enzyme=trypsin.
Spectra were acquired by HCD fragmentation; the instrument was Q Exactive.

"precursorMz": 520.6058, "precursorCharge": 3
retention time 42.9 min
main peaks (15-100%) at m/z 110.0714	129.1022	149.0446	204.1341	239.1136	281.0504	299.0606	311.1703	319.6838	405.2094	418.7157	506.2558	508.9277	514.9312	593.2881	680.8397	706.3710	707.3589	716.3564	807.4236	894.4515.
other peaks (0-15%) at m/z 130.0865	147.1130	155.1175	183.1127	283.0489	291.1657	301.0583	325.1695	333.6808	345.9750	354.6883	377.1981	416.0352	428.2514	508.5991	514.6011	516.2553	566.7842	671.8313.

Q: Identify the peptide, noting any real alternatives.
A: KALDTHSTISTGGSGK 99%

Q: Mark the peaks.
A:
* 129.1022 = y1-H2O
* 593.2881 = y7
* 110.0714 = imm H
* 894.4515 = y10
* 716.3564 = y15^2+
* 405.2094 = y5
* 418.7157 = b8-H2O^2+
* 706.3710 = y8
* 506.2558 = y6
* 807.4236 = y9
* 680.8397 = y14^2+
* 514.9312 = p-NH3^3+
* 239.1136 = internal-TH
* 707.3589 = b15^2+
* 204.1341 = y2
* 333.6808 = b6^2+
* 147.1130 = y1
* 428.2514 = b4
* 566.7842 = y12^2+
* 183.1127 = b2-NH3
* 130.0865 = y1-NH3
* 514.6011 = p-H2O^3+
* 516.2553 = y11^2+
* 325.1695 = b6-NH3^2+
* 377.1981 = b7^2+
* 291.1657 = y3
* 671.8313 = y14-H2O^2+

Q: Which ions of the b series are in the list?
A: b4, b6, b7 and b15.